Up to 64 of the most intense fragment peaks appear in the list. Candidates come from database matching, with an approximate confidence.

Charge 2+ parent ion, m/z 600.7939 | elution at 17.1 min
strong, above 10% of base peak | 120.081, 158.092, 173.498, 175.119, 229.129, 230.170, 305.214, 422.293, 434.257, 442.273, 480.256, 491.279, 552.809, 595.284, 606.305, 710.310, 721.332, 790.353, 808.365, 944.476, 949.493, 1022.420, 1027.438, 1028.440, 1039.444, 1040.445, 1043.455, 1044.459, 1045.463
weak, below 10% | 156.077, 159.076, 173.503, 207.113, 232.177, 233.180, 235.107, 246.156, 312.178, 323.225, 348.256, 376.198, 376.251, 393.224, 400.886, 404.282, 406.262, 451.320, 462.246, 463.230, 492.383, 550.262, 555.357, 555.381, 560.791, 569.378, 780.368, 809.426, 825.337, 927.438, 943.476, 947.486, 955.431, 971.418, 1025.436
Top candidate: (+304.21)-ADDDSFAR - 0.99
Modifications: a TMTpro tag on the N-terminus
Chemical formula: C44[13C]7H78N12[15N]2O19
Theoretical neutral mass: 1199.5743 Da
Backbone bonds with an ion: 7 of 7
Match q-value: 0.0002
Taxon: Rattus norvegicus
Measured neutral mass: 1199.573 Da
Stretches of unproven order: none
Fragment annotation: y1 = 175.119, y2 = 246.156, y3 = 393.224, y4 = 480.256, y5 = 595.284, y6 = 710.310, y7 = 825.337, b1 = 376.251, b2 = 491.279, b3 = 606.305, b4 = 721.332, b5 = 808.365, b6 = 955.431, y1-17 = 158.092, y2-17 = 229.129, y3-17 = 376.198, y4-18 = 462.246, y4-17 = 463.230, b5-18 = 790.353, a1 = 348.256, a5 = 780.368, a6 = 927.438, internal SF-28 = 207.113, internal SF = 235.107, Imm-F = 120.081, tag ion = 305.214

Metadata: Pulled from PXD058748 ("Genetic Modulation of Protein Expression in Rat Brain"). Sample: Rattus norvegicus. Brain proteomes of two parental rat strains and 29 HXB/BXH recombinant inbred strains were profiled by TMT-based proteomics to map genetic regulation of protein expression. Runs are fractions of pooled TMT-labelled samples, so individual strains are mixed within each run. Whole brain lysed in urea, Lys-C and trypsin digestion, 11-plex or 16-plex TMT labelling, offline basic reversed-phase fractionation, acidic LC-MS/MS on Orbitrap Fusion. Recorded for this sample: material: whole brain. Cleavage enzyme: trypsin. Measured on Orbitrap Fusion (HCD).